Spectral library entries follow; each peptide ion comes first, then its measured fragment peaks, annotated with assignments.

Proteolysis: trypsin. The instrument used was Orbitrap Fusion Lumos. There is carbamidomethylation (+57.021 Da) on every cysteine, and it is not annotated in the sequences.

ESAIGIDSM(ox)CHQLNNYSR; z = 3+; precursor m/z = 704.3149
1) 1646.727   100 y14-CH4SO
2) 1031.496   82 y8
3) 894.443   70 y7
4) 766.381   60 y6
5) 1710.723   59 y14
6) 1191.526   54 y9
7) 1476.617   53 y12-CH4SO
8) 1361.596   52 y11-CH4SO
9) 653.297   43 y5
10) 1540.621   33 y12
11) 1218.546   30
12) 270.108   29 b3-H2O
13) 1425.593   28 y11
14) 1332.588   27
15) 1058.512   27
16) 199.071   23 b2-H2O
17) 1164.535   22
18) 215.138   21
19) 349.150   19
20) 1628.708   17
21) 1343.568   16
22) 877.412   16 y7-NH3
23) 1174.506   16 y9-NH3
24) 175.119   16 y1
25) 224.103   16
26) 971.485   16
27) 288.119   15 b3
28) 1445.675   15
29) 1589.705   14 y13-CH4SO
30) 1759.800   14 y15-CH4SO
31) 539.254   14 y4
32) 870.438   14
33) 741.400   13
34) 589.305   13
35) 640.350   13
36) 355.197   12
37) 207.112   12
38) 204.086   10
39) 243.133   10
40) 235.108   10
41) 852.462   10
42) 425.213   9 y3
43) 157.133   9
44) 591.295   9
45) 730.303   8
46) 1274.558   8 y10-CH4SO
47) 383.191   8 b4-H2O
48) 920.466   8
49) 181.060   8
50) 847.362   8
51) 1315.570   8
52) 1035.492   8
53) 262.150   8 y2
54) 1611.698   8
55) 1823.809   8 y15
56) 1014.468   7 y8-NH3
57) 1522.598   7 y12-H2O
58) 1141.524   7
59) 553.319   7
60) 217.082   7 b2
61) 1257.541   7
62) 916.461   6
63) 189.087   6 a2
64) 200.139   6
Estimated confidence: 0.99